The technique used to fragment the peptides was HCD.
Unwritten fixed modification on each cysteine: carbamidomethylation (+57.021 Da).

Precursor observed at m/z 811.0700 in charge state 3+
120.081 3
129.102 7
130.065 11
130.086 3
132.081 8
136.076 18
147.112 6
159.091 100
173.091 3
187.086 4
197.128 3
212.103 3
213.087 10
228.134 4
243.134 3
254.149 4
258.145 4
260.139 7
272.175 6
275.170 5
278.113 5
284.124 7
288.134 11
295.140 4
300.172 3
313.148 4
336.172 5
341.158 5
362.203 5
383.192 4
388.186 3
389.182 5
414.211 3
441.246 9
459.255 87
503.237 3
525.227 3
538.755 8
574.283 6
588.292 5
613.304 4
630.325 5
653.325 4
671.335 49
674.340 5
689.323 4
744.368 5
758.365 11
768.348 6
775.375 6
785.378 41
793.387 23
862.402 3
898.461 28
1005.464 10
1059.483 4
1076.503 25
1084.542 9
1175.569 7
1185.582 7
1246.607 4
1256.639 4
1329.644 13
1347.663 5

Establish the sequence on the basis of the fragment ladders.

The precursor appears at m/z 811.0700 with charge 3+; its neutral mass is 2430.188 Da.

y ladder from the C-terminus, baseline water + proton = 19.018:
y1 147.112: +128.094 = K
y2 275.170: +128.058 = Q
y3 362.203: +87.033 = S
y4 459.255: +97.052 = P
y5 574.283: +115.028 = D
y6 671.335: +97.052 = P
y7 785.378: +114.043 = N
y8 898.461: +113.083 = L/I
y9 1084.542: +186.081 = W
y10 1185.582: +101.040 = T
The gap from the last y ion to the whole peptide (MH+) is 1245.61, which corresponds to an unresolved gap

b ladder from the N-terminus, baseline proton = 1.007:
b? 388.186: +387.179 = an unresolved gap
b? 630.325: +242.139 = a gap that could be E + L/I, or K + N
b? 793.387: +163.062 = Y
b? 1005.464: +212.077 = a gap that could be D + P
b? 1076.503: +71.039 = A
b? 1175.569: +99.066 = V
b? 1246.607: +71.038 = A
b? 1347.663: +101.056 = T

Putting the steps together: [387.179][242.139]Y[212.077]AVATWLNPDPSQK. This is not a full sequence. Read L as L or I.

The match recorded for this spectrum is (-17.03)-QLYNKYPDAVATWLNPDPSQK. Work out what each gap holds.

(-17.03)-QLY accounts for the 387.179 gap (calc. 387.179).
NK accounts for the 242.139 gap (calc. 242.138).
PD accounts for the 212.077 gap (calc. 212.080).
Total: 2430.186 Da calculated, 2430.188 Da from the precursor.

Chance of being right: 0.99
Peaks accounted for:
imm W	159.091
y4	459.255
y6	671.335
y7	785.378
y8	898.461
b9	1076.503
b6	793.387
imm Y	136.076
b12-18	1329.644
int(TW)	288.134
b13-18(2+)	758.365
int(PD)	213.087
b8	1005.464
y9	1084.542
y4-18	441.246
b9(2+)	538.755
int(PDA)	284.124
b10	1175.569
y10	1185.582
y1-18	129.102
int(TW-28)	260.139
y5	574.283
b6-18	775.375
y7-17	768.348
y1	147.112
int(WL-28)	272.175
b12	1347.663
int(YN)	278.113
b10(2+)	588.292
y3	362.203
y2	275.170
b5	630.325
y6(2+)	336.172
b11	1246.607
int(PSQ)	313.148
int(PSQ-18)	295.140
int(PDAV)	383.192
y6-18	653.325
int(LN)	228.134
y2-17	258.145
b9-17	1059.483
y1-17	130.086
int(NP)	212.103
b3	388.186
y3-17(2+)	173.091
int(WL)	300.172
a2	197.128
int(WLN)	414.211
int(PDPSQ)	525.227
b8(2+)	503.237